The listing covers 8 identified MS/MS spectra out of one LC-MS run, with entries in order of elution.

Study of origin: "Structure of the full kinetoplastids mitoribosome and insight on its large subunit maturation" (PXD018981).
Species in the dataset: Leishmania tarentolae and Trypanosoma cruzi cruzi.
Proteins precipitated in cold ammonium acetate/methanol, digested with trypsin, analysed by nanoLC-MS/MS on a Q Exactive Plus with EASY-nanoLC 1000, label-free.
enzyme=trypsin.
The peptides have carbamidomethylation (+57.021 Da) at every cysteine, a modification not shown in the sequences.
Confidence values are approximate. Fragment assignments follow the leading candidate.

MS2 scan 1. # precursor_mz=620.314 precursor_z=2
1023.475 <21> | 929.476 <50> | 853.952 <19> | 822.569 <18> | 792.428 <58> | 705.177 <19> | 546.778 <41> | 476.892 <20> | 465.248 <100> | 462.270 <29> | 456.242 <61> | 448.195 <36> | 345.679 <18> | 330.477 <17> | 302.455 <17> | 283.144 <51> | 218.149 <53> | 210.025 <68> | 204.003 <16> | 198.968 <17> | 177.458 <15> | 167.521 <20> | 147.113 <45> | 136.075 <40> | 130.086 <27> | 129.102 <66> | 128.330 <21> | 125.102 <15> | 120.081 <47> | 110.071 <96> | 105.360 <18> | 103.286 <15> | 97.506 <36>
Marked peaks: y1 +K at 147.113 | y2 +A at 218.149 | y4 +LM at 462.270 | y7 +SKD at 792.428 | y8 +H at 929.476 | y8++ at 465.248 | y9++ +Y at 546.778 | b3 +FYH at 448.195 | y1-H2O at 129.102 | y1-NH3 at 130.086 | y8-H2O++ at 456.242 | a2 at 283.144 | imm H at 110.071 | imm F at 120.081 | imm Y at 136.075
Possible sequences:
#1 FYHSKDLMAK | very high
Modifications: none
Explained intensity: 67%
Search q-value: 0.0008

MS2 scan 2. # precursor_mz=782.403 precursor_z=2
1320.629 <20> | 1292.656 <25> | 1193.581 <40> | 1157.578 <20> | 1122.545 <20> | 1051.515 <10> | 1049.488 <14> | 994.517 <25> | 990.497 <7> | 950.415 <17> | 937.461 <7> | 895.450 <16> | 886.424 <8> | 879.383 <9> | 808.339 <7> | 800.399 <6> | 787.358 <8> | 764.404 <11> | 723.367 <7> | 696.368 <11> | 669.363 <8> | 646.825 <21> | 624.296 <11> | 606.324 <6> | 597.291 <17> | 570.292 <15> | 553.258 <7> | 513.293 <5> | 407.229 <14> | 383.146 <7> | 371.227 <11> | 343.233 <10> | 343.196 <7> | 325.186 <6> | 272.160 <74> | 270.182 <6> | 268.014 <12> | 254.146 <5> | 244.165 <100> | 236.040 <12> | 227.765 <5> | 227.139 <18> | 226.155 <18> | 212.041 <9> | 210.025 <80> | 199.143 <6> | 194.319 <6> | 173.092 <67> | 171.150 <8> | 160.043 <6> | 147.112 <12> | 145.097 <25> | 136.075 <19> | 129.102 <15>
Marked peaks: y1 +K at 147.112 | y2 +P at 244.165 | y3 +Y at 407.229 | y4 +Y at 570.292 | y5 +V at 669.363 | y6 +M at 800.399 | y7 +H at 937.461 | y8 +N at 1051.515 | y9 +A at 1122.545 | y10 +A at 1193.581 | y10++ at 597.291 | y11 +V at 1292.656 | y11++ at 646.825 | y12++ +V at 696.368 | b2 +TA at 173.092 | b3 +V at 272.160 | b4 +V at 371.227 | b6 +AA at 513.293 | b8 +NH at 764.404 | b9 +M at 895.450 | b10 +V at 994.517 | b11 +Y at 1157.578 | b12 +Y at 1320.629 | y1-H2O at 129.102 | y2-H2O at 226.155 | y2-NH3 at 227.139 | y4-NH3 at 553.258 | y13-NH3++ at 723.367 | b3-H2O at 254.146 | a2 at 145.097 | a4 at 343.233 | internal VV-CO at 171.150 | internal VV at 199.143 | internal AVV at 270.182 | internal NHM at 383.146 | imm Y at 136.075
Possible sequences:
#1 TAVVAANHMVYYPK | very high
Modifications: none
Explained intensity: 76%
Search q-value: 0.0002

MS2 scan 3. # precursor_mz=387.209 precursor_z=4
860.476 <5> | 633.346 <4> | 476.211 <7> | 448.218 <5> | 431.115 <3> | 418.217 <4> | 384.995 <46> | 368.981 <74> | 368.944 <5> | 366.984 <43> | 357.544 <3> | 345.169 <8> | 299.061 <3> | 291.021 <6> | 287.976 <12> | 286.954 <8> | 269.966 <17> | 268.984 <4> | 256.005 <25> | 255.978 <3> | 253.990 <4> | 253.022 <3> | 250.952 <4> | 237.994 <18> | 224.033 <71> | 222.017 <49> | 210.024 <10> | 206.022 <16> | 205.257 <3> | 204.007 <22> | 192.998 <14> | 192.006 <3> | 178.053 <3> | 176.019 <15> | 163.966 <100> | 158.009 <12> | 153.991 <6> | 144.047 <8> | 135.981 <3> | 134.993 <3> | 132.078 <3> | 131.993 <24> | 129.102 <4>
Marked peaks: y3 +GWR at 418.217 | y5 +SK at 633.346 | y7 +QV at 860.476 | y9+++ +PI at 357.544 | b3 +RMG at 345.169 | b4 +M at 476.211 | a4 at 448.218
Possible sequences:
#1 RMGMPIQVSKGWR | high
Modifications: none
Explained intensity: 5%
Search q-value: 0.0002

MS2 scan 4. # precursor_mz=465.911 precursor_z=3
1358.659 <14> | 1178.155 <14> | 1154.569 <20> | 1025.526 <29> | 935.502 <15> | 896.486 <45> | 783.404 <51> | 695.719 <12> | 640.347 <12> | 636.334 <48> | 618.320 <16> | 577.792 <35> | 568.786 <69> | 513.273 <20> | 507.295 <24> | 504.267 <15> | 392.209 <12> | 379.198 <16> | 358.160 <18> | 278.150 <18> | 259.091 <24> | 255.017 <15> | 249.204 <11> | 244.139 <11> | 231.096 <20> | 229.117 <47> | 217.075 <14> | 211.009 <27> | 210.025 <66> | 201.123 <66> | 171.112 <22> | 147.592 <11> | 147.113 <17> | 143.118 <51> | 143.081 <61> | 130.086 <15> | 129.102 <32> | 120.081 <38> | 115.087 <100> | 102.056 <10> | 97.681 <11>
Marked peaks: y1 +K at 147.113 | y2 +M at 278.150 | y3 +T at 379.198 | y4 +K at 507.295 | y5 +E at 636.334 | y6 +F at 783.404 | y6++ at 392.209 | y7 +L at 896.486 | y8 +E at 1025.526 | y8++ at 513.273 | y9 +E at 1154.569 | y9++ at 577.792 | b2 +AA at 143.081 | y1-H2O at 129.102 | y1-NH3 at 130.086 | y5-H2O at 618.320 | y8-H2O++ at 504.267 | y9-H2O++ at 568.786 | a2 at 115.087 | internal AV-CO at 143.118 | internal AV at 171.112 | internal VE-CO at 201.123 | internal VE at 229.117 | internal EE-CO at 231.096 | internal EE at 259.091 | internal VEE at 358.160 | imm E at 102.056 | imm F at 120.081
Possible sequences:
#1 AAVEELFEKTMK | very high
Modifications: none
Explained intensity: 80%
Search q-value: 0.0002

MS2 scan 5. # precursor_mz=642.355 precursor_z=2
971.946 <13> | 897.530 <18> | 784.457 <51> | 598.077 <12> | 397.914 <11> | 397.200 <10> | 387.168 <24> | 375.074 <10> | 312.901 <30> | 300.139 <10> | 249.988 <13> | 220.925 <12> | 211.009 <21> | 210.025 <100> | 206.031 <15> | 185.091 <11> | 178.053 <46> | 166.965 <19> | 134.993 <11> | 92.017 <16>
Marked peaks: y7 at 784.457 | y8 +L at 897.530 | b2 +SP at 185.091 | b4 +MA at 387.168 | internal PMA at 300.139
Possible sequences:
#1 SPMALPAEVLQK | high
Modifications: none
Explained intensity: 25%
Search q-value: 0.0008

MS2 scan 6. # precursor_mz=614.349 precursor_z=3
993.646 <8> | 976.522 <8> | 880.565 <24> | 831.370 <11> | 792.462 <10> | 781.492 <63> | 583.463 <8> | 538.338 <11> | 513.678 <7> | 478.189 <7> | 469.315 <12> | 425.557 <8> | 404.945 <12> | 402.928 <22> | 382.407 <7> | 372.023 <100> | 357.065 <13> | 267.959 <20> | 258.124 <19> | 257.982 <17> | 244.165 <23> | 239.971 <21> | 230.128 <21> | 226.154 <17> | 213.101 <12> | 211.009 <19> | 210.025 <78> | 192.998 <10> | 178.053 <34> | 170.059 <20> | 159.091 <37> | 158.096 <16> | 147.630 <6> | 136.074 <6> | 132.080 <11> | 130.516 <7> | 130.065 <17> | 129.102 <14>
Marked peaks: y2 +PK at 244.165 | y4 +PK at 469.315 | y7 +PKS at 781.492 | y8 +V at 880.565 | y9 +L at 993.646 | y14++ at 792.462 | b2 +WA at 258.124 | y1-H2O at 129.102 | y2-H2O at 226.154 | y5-H2O at 538.338 | b7-NH3 at 831.370 | a2 at 230.128 | imm W at 159.091
Possible sequences:
#1 WALTDNFLVPKSPKPK | high
Modifications: none
Explained intensity: 36%
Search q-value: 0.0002

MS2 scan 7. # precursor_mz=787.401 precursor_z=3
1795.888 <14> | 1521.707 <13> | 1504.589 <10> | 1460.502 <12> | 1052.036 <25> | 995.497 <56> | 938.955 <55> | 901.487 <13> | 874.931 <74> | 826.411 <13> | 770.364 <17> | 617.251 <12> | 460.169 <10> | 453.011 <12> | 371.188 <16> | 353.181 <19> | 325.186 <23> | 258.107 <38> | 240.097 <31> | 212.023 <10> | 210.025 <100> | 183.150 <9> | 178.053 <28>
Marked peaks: y7 at 901.487 | y13++ at 826.411 | y14++ +P at 874.931 | y16++ +GA at 938.955 | y18++ +IL at 1052.036 | b2 +EQ at 258.107 | b3 +I at 371.188 | b17++ at 995.497 | y12-NH3 at 1521.707 | b2-H2O at 240.097 | b3-H2O at 353.181
Possible sequences:
#1 EQILGAPITCNFDYNPRPVR | high
Modifications: only the fixed ones
Explained intensity: 58%
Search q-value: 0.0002
Protein's organism: Trypanosoma cruzi

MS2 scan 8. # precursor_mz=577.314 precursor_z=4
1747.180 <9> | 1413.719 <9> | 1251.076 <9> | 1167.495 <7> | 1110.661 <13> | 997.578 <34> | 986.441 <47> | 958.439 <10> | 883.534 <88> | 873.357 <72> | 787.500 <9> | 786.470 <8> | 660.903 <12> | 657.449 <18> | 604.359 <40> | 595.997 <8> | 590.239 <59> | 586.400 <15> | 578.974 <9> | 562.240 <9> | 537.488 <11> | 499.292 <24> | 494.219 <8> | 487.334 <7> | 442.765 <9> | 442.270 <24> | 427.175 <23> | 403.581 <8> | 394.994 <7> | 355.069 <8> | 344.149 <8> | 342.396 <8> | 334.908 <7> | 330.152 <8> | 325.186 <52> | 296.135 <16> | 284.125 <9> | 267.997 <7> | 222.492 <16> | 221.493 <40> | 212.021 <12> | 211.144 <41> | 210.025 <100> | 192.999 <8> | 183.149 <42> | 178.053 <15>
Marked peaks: y4 at 487.334 | y5 +V at 586.400 | y8 +PEA at 883.534 | y8++ at 442.270 | y9 +N at 997.578 | y9++ at 499.292 | y10 +L at 1110.661 | y11++ +P at 604.359 | y12++ +L at 660.903 | b3 +TGH at 296.135 | b4 +M at 427.175 | b5 +Y at 590.239 | b6++ +P at 344.149 | b8 +AD at 873.357 | b9 +I at 986.441 | a5 at 562.240 | a9 at 958.439 | internal LP-CO at 183.149 | internal LP at 211.144 | internal PAD at 284.125 | internal PLN at 325.186
Possible sequences:
#1 TGHMYPADILPLNPEAVAKLR | very high
Modifications: none
Explained intensity: 64%
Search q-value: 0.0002